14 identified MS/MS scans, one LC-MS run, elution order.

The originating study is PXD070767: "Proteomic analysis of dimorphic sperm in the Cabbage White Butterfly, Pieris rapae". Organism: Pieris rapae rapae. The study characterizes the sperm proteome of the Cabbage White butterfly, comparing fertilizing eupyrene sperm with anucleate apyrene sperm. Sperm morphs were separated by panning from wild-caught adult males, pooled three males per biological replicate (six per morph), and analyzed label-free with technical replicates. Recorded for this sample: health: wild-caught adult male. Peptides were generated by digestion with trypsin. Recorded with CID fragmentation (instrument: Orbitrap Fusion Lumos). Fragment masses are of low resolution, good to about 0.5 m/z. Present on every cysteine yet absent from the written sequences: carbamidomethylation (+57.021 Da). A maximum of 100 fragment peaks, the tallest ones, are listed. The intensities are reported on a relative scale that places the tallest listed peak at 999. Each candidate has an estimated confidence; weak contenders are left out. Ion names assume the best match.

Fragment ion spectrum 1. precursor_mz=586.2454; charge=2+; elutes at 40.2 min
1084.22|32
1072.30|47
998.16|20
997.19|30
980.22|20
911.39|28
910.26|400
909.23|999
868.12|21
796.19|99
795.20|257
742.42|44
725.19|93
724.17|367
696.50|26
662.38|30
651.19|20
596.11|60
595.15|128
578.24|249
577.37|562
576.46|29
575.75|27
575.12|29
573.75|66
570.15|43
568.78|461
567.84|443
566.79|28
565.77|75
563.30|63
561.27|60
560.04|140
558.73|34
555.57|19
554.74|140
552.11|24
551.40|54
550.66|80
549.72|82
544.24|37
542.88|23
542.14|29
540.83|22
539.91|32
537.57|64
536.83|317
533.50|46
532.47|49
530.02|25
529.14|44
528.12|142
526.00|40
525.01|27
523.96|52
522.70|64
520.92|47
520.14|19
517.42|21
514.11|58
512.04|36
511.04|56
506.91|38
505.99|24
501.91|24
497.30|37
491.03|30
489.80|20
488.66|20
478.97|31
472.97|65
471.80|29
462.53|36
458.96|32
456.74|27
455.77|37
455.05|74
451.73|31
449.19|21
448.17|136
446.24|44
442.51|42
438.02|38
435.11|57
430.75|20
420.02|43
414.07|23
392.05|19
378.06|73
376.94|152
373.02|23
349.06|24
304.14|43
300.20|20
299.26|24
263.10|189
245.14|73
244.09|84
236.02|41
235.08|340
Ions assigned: {"a2": 235.08, "b2": 263.10, "y2": 304.14, "a3": 349.06, "b3": 376.94, "y3": 435.11, "b4": 448.17, "b4 iso1": 449.19, "y8++": 536.83, "parent-H2O++": 577.37, "y4": 595.15, "y4 iso1": 596.11, "y5": 724.17, "y5 iso1": 725.19, "y6": 795.20, "y6 iso1": 796.19, "y7": 909.23, "y7 iso1": 910.26, "b8-NH3": 980.22, "b8": 997.19, "b8 iso1": 998.16, "y8": 1072.30}
Match: VYNAECMER (very strong)
Modifications: only the fixed ones | Theoretical neutral mass: 1170.4798 Da | Share of listed intensity explained: 50% | Neutral mass: 1170.476 Da

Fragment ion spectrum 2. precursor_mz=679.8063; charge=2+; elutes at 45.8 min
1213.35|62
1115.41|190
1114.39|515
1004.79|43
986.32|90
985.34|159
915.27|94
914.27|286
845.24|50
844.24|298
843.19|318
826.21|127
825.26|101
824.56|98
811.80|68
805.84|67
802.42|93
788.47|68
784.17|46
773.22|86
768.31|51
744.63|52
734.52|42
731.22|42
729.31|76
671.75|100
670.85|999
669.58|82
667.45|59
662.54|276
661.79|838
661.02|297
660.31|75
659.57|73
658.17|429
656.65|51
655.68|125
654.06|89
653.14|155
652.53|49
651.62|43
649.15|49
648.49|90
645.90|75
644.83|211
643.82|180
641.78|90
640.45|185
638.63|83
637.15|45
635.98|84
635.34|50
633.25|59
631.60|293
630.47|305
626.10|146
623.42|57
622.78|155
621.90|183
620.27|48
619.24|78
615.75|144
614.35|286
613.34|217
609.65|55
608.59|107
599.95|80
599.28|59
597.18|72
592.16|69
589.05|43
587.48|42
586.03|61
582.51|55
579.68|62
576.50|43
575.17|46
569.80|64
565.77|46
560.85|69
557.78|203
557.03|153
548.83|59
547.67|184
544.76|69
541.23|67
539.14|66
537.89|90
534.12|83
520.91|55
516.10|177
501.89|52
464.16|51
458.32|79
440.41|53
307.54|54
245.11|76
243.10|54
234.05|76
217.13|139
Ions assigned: {"a2 or y2-NH3": 217.13, "y2": 234.05, "b2": 245.11, "b5": 516.10, "y4-H2O": 539.14, "y4": 557.03, "y10++": 557.78, "y11++": 614.35, "y5": 658.17, "parent-H2O++": 670.85, "y6": 729.31, "b8-H2O": 784.17, "y7-H2O": 825.26, "y7-NH3": 826.21, "y7": 843.19, "y8": 914.27, "y8 iso1": 915.27, "y9": 985.34, "y9 iso1": 986.32, "y10": 1114.39, "y10 iso1": 1115.41}
Match: MIEAANATCYSK (very strong)
Modifications: only the fixed ones | Theoretical neutral mass: 1357.6006 Da | Share of listed intensity explained: 36% | Neutral mass: 1357.598 Da

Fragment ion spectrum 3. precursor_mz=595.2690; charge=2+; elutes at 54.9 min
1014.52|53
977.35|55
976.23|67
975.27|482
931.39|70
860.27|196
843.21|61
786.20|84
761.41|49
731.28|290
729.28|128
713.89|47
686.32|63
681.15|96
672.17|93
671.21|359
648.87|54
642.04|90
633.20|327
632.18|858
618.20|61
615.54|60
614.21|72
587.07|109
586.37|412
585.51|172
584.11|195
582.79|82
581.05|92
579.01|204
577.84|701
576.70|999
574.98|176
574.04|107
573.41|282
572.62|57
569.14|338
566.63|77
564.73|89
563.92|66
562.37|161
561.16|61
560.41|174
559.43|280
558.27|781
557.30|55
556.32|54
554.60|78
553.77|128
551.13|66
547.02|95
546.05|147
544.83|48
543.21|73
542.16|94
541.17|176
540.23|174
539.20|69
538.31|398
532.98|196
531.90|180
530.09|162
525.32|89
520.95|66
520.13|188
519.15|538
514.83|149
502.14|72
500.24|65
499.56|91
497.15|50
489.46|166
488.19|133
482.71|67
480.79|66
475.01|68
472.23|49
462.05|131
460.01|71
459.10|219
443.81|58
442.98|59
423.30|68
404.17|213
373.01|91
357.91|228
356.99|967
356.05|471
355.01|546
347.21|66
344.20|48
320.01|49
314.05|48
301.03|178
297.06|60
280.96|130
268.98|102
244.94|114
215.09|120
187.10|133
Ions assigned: {"a2": 187.10, "b2": 215.09, "y3": 347.21, "y4": 404.17, "b4": 459.10, "b4 iso1": 460.01, "y9++": 488.19, "y5-NH3": 502.14, "y5": 519.15, "y5 iso1": 520.13, "b5-H2O": 540.23, "b5": 558.27, "b5 iso1": 559.43, "parent-H2O++": 586.37, "y6-H2O": 614.21, "y6": 632.18, "y6 iso1": 633.20, "b6": 671.21, "b6 iso1": 672.17, "y7": 731.28, "b7": 786.20, "y8": 860.27, "y9": 975.27, "y9 iso1": 976.23}
Match: DVDEVIDGGDR (very strong)
Modifications: none | Theoretical neutral mass: 1188.5259 Da | Share of listed intensity explained: 35% | Neutral mass: 1188.523 Da

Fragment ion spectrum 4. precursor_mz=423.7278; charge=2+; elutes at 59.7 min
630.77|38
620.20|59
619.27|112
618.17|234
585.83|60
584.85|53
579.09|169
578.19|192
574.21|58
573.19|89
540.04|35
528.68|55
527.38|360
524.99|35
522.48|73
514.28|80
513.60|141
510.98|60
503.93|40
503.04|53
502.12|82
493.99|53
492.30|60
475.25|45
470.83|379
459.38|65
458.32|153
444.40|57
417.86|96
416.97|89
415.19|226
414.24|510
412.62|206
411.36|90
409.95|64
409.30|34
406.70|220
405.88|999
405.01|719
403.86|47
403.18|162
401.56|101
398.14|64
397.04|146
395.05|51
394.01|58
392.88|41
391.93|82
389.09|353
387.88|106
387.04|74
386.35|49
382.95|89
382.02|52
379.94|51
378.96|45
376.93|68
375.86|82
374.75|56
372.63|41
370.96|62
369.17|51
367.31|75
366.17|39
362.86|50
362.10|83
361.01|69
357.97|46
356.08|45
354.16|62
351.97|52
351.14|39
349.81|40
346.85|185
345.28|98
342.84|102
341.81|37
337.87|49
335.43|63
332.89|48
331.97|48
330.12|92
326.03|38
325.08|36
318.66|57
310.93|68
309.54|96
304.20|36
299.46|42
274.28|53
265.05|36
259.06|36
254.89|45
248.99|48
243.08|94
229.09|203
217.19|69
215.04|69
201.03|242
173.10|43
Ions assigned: {"a2": 201.03, "b2": 229.09, "y3": 345.28, "b3": 389.09, "parent-H2O++": 414.24, "y4": 458.32, "y4 iso1": 459.38, "b4": 502.12, "b5": 573.19, "y5": 618.17, "y5 iso1": 619.27}
Match: DLCLAVR (strong)
Modifications: only the fixed ones | Theoretical neutral mass: 845.4429 Da | Share of listed intensity explained: 20% | Neutral mass: 845.441 Da

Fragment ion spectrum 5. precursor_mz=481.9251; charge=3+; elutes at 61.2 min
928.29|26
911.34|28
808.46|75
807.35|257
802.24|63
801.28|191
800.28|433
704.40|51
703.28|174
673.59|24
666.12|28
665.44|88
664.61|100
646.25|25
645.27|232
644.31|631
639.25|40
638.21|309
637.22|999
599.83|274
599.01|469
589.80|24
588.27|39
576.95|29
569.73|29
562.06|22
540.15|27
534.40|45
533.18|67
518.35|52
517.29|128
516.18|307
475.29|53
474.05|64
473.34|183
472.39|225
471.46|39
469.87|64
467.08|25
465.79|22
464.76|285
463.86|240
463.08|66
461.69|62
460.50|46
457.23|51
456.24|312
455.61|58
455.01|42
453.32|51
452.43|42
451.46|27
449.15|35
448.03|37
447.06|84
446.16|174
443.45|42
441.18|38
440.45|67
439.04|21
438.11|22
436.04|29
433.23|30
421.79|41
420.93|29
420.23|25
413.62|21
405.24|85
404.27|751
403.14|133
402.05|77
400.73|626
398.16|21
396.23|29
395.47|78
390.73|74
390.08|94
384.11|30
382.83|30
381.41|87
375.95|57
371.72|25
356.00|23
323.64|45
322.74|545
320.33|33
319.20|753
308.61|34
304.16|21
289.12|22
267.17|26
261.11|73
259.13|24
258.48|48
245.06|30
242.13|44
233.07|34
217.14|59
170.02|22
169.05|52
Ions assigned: {"b2": 304.16, "y5++": 319.20, "b5++": 322.74, "y6++": 400.73, "b3": 403.14, "b6++": 404.27, "y7++": 464.76, "b4": 516.18, "b4 iso1": 517.29, "y4": 540.15, "y5": 637.22, "y5 iso1": 638.21, "b5 or y10++": 644.31, "y6": 800.28, "y6 iso1": 801.28, "b6": 807.35, "b6 iso1": 808.46, "y7": 928.29}
Match: RFVLQYPYTEK (very strong)
Modifications: none | Theoretical neutral mass: 1442.7558 Da | Share of listed intensity explained: 54% | Neutral mass: 1442.753 Da

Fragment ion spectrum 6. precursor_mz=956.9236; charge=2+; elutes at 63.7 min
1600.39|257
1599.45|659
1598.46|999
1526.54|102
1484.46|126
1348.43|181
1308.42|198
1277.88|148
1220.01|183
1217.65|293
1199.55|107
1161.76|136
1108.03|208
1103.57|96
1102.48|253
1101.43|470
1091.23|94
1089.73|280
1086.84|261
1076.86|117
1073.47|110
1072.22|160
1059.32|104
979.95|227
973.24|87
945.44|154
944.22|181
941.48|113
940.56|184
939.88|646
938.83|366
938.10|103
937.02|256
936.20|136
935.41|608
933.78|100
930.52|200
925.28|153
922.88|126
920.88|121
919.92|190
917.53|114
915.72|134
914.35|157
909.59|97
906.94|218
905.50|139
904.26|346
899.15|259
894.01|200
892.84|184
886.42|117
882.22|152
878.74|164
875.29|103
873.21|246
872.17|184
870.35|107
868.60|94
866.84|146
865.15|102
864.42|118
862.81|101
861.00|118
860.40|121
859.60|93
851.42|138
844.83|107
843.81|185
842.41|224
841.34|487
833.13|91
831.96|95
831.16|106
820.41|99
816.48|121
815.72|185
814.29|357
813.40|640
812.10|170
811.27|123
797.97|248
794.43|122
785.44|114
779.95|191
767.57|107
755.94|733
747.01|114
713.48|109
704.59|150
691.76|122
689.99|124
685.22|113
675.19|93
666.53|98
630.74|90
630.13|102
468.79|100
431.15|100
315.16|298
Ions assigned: {"y3": 315.16, "y6": 685.22, "y13++": 755.94, "b7": 812.10, "y14++": 813.40, "y8": 841.34, "y8 iso1": 842.41, "b8-H2O": 925.28, "b9": 1072.22, "y10": 1101.43, "y10 iso1": 1102.48, "b14": 1598.46, "b14 iso1": 1599.45}
Match: TADDYMDMEGVVRDPAK (strong)
Modifications: none | Theoretical neutral mass: 1911.8343 Da | Share of listed intensity explained: 27% | Neutral mass: 1911.833 Da

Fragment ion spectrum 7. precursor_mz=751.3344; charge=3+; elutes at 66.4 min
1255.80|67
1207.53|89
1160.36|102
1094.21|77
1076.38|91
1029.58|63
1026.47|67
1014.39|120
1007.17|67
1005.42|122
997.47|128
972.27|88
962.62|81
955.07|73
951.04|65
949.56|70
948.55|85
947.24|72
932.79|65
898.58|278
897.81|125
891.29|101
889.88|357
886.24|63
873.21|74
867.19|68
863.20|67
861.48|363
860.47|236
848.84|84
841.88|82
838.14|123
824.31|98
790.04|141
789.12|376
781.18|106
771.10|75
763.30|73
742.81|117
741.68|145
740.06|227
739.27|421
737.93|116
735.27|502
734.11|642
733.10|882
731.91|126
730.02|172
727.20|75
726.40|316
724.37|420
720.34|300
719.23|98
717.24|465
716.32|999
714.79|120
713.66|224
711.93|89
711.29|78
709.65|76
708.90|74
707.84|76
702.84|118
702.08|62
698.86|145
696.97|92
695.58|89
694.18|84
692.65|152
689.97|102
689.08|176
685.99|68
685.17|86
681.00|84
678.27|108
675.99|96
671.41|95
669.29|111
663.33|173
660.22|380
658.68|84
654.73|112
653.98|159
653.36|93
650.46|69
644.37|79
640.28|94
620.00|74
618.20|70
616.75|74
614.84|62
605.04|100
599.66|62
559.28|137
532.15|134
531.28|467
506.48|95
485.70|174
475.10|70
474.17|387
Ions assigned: {"y4": 474.17, "y4 iso1": 475.10, "y5": 531.28, "y5 iso1": 532.15, "b10++": 653.36, "y6": 660.22, "b5": 669.29, "b11++": 696.97, "y7": 789.12, "y7 iso1": 790.04, "y8": 860.47, "b14++": 861.48, "b15++": 889.88, "y9": 947.24, "y10": 1076.38}
Match: EKQPWCEFAESAEEGPTTR (very strong)
Modifications: only the fixed ones | Theoretical neutral mass: 2250.9852 Da | Share of listed intensity explained: 21% | Neutral mass: 2250.981 Da

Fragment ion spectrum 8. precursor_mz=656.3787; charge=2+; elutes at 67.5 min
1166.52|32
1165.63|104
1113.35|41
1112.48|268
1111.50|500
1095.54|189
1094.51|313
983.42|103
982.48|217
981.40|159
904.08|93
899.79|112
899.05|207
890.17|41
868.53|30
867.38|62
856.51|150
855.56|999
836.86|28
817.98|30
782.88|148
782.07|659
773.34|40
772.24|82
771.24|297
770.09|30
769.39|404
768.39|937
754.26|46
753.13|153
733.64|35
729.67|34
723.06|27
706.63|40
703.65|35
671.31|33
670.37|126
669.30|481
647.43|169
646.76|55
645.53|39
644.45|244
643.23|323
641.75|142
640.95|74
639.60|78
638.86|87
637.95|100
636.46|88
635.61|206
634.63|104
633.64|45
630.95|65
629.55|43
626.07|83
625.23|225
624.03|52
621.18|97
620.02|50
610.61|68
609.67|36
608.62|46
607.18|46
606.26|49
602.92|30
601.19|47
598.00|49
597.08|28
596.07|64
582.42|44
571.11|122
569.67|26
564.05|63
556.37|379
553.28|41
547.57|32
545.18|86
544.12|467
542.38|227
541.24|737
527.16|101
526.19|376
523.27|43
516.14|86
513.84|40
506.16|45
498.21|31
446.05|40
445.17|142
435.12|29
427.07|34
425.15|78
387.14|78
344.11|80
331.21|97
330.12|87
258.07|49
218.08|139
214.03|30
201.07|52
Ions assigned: {"y2": 218.08, "b3": 330.12, "y3": 331.21, "b4-H2O": 427.07, "b4": 445.17, "b4 iso1": 446.05, "a5": 516.14, "y5-H2O": 523.27, "b5-H2O": 526.19, "b5-H2O iso1": 527.16, "y5": 541.24, "y5 iso1": 542.38, "b5": 544.12, "b5 iso1": 545.18, "y10++": 556.37, "b6-H2O": 625.23, "b6-H2O iso1": 626.07, "b6": 643.23, "parent-H2O++": 647.43, "y6": 669.30, "y6 iso1": 670.37, "y7": 768.39, "y7 iso1": 769.39, "b7": 771.24, "b7 iso1": 772.24, "y8": 867.38, "y8 iso1": 868.53, "b9": 981.40, "y9": 982.48, "y9 iso1": 983.42, "b10": 1094.51, "b10 iso1": 1095.54, "y10": 1111.50, "y10 iso1": 1112.48, "b11": 1165.63, "b11 iso1": 1166.52}
Match: TVEDVVQPIIAK (very strong)
Modifications: none | Theoretical neutral mass: 1310.7446 Da | Share of listed intensity explained: 58% | Neutral mass: 1310.743 Da

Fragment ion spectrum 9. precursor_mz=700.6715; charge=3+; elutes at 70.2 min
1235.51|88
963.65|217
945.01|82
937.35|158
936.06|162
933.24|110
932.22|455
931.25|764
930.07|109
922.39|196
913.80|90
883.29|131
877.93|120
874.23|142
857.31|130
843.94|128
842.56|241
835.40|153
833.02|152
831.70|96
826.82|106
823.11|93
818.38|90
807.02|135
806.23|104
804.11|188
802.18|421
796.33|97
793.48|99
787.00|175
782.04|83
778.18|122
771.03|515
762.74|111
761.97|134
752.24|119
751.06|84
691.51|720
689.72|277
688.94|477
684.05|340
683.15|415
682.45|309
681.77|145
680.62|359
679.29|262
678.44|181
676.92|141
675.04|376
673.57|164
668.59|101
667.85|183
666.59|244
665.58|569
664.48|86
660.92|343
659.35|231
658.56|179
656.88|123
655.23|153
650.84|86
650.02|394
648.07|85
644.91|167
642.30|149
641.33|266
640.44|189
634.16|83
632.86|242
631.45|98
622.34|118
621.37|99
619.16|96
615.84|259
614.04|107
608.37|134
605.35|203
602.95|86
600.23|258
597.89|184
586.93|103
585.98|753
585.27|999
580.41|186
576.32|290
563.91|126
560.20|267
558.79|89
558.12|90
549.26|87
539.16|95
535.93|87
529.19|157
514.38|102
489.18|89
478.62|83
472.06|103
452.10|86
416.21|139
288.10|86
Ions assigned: {"y2": 288.10, "y3": 416.21, "b5": 489.18, "y4": 529.19, "b6": 560.20, "y10++": 585.27, "y5": 600.23, "y11++": 650.02, "b7": 688.94, "b13-H2O++": 691.51, "y13++": 771.03, "b8": 802.18, "y14++": 806.23, "b9": 931.25, "b9 iso1": 932.22}
Match: DAACAAELEPENQTALQIR (very strong)
Modifications: only the fixed ones | Theoretical neutral mass: 2098.9953 Da | Share of listed intensity explained: 29% | Neutral mass: 2098.993 Da

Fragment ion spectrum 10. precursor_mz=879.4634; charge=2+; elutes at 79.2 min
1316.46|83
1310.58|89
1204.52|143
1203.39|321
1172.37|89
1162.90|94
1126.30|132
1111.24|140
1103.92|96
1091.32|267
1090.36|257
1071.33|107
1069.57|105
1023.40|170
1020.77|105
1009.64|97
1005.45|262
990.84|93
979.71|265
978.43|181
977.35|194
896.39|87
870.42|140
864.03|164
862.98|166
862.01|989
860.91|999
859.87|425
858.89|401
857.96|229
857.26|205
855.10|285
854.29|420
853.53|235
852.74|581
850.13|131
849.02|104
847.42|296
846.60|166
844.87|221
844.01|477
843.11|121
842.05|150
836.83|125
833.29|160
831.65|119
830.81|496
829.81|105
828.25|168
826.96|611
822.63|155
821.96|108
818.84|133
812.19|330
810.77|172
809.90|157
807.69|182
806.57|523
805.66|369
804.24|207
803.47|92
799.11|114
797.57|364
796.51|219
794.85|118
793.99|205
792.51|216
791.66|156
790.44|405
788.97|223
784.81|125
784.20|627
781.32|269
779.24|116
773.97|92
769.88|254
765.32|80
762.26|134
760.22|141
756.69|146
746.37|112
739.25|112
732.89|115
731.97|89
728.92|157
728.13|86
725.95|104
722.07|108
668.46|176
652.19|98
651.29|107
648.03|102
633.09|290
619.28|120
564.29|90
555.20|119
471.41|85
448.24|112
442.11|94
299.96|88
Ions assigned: {"b4": 442.11, "y3": 448.24, "b5": 555.20, "y5": 633.09, "b6-NH3": 651.29, "y6": 762.26, "b7": 781.32, "parent-H2O++": 870.42, "y8": 977.35, "y9": 1090.36, "y10": 1203.39, "y10 iso1": 1204.52, "b12": 1310.58, "y11": 1316.46}
Match: VNDLIILTNENACLR (strong)
Modifications: only the fixed ones | Theoretical neutral mass: 1756.9142 Da | Share of listed intensity explained: 11% | Neutral mass: 1756.912 Da

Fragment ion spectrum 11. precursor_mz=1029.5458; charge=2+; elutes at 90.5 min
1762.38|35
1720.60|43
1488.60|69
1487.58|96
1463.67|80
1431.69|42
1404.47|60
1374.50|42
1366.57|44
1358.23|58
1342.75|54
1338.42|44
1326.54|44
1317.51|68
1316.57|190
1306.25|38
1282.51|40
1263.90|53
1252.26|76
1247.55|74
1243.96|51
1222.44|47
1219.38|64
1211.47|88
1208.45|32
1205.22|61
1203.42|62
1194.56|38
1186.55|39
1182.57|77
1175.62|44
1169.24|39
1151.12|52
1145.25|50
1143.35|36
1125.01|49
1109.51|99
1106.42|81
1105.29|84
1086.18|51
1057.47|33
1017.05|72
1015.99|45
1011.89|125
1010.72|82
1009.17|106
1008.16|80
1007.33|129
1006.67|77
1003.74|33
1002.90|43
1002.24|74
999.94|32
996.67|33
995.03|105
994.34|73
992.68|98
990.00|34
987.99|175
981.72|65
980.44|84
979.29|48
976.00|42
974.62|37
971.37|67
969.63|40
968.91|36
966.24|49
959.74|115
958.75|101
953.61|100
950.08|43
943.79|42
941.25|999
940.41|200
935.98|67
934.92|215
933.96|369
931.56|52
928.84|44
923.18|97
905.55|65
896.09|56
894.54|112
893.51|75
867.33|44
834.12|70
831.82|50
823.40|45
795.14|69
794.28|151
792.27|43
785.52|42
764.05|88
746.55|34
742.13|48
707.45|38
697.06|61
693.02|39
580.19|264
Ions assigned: {"y4": 580.19, "y6": 794.28, "y6 iso1": 795.14, "y7": 893.51, "b12-NH3": 1247.55, "y11": 1316.57, "y11 iso1": 1317.51, "y13": 1487.58, "y13 iso1": 1488.60}
Match: LTINEGNPINVVTIEEFR (strong)
Modifications: none | Theoretical neutral mass: 2057.0793 Da | Share of listed intensity explained: 13% | Neutral mass: 2057.077 Da

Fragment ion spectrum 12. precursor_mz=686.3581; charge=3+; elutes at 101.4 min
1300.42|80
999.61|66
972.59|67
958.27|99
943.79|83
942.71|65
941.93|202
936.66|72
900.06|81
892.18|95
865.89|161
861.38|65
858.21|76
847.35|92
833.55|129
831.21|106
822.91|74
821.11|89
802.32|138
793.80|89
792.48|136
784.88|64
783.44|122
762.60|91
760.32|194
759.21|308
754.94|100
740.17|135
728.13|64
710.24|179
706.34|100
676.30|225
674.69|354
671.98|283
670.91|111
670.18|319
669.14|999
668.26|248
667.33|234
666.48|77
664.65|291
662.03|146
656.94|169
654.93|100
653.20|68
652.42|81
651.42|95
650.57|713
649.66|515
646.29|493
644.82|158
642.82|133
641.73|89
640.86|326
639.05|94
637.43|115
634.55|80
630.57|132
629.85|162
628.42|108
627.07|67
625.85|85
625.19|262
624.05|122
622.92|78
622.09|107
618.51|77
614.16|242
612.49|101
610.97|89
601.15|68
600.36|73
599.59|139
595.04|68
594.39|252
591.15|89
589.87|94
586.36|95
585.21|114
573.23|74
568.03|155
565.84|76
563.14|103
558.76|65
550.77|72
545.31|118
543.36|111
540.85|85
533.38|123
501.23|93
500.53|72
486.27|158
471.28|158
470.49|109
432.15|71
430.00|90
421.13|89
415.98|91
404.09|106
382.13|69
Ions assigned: {"y3": 415.98, "b8++": 486.27, "b5": 585.21, "b10++": 614.16, "b11-H2O++": 640.86, "y5": 646.29, "b11++": 649.66, "b12++": 706.34, "y6": 759.21, "y6 iso1": 760.32, "b16++": 941.93, "y8": 958.27, "y16++": 972.59}
Match: LTLQESLWQQALDDIQR (strong)
Modifications: none | Theoretical neutral mass: 2056.0589 Da | Share of listed intensity explained: 20% | Neutral mass: 2056.052 Da

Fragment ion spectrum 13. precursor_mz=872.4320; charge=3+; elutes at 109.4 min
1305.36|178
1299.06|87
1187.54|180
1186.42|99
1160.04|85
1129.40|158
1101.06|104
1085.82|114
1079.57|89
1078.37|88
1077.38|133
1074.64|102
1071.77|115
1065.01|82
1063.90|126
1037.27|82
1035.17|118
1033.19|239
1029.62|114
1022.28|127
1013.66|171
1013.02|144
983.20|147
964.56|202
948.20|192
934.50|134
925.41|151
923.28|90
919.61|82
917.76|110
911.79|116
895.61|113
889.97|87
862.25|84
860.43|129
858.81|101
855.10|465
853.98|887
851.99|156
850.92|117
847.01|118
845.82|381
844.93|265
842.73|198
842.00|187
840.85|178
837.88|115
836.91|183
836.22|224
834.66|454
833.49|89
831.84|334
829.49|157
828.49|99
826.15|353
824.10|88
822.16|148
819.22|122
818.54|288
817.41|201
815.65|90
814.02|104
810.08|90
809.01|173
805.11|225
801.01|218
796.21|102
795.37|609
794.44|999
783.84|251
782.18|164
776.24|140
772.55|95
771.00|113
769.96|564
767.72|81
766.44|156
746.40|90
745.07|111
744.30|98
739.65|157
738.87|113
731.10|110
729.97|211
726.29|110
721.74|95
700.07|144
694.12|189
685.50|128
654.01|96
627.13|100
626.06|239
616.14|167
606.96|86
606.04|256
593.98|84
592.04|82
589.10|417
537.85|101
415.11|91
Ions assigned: {"y6 or b5-NH3": 626.06, "y15++": 769.96, "y8": 794.44, "y8 iso1": 795.37, "b7": 801.01, "y16++": 834.66, "b15++": 845.82, "y9": 925.41, "b8": 948.20, "b9": 1077.38, "b9 iso1": 1078.37, "y21++": 1101.06, "y11": 1129.40}
Match: NWNPMTGFEPALQGFMPAPVAALR (strong)
Modifications: none | Theoretical neutral mass: 2614.2825 Da | Share of listed intensity explained: 24% | Neutral mass: 2614.274 Da

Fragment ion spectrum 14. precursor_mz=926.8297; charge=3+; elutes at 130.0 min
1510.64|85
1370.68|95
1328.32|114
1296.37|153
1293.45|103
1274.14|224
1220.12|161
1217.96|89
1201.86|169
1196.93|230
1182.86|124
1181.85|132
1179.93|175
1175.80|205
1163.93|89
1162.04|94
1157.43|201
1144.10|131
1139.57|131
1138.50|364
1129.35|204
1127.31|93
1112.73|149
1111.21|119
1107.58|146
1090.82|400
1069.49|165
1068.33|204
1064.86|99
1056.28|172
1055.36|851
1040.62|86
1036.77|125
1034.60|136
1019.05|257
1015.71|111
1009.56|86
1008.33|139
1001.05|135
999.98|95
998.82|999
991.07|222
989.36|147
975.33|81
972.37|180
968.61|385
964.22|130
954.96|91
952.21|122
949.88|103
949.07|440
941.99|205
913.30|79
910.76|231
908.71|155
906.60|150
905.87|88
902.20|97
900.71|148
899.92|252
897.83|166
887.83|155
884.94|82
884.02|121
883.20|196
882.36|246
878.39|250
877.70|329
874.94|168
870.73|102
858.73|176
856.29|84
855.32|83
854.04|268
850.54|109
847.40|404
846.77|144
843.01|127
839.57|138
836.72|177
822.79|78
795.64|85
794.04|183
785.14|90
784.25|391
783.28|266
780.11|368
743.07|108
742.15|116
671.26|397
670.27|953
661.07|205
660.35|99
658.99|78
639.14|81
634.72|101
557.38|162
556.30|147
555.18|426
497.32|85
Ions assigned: {"y5": 555.18, "y5 iso1": 556.30, "y6": 670.27, "y6 iso1": 671.26, "b8": 742.15, "y7": 783.28, "y15++": 784.25, "b9": 855.32, "y8": 882.36, "y17++": 905.87, "b18++": 913.30, "b19++": 949.07, "b20++": 998.82, "y19++": 1019.05, "b21++": 1055.36, "y10 or y20++": 1068.33, "y22++": 1175.80, "b25++": 1274.14, "b15": 1510.64}
Match: AVSNGDVVLLENIGETVDAVLDPLLGR (strong)
Modifications: none | Theoretical neutral mass: 2777.4811 Da | Share of listed intensity explained: 34% | Neutral mass: 2777.467 Da